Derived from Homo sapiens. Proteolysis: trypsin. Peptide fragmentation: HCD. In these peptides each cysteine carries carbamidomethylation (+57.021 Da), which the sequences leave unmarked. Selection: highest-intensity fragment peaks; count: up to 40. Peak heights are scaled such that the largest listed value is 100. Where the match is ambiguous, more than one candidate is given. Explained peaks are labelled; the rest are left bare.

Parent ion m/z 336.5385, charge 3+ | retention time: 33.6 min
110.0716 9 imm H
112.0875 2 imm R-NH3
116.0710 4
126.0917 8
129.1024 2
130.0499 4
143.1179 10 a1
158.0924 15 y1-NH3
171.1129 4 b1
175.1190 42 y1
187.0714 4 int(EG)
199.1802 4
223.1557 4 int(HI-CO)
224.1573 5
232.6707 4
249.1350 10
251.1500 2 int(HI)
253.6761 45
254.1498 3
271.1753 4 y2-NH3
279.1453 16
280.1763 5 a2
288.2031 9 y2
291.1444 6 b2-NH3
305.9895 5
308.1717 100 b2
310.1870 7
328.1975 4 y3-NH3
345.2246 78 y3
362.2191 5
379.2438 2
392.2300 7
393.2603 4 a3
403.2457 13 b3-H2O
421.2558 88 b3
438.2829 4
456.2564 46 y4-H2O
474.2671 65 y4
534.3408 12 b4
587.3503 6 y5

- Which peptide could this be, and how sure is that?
  [Acetyl]-KHIIEGLR [98%]

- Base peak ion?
  The annotation at m/z 308.1717 is b2, which stands for the first 2 residues (KH), charge 1+.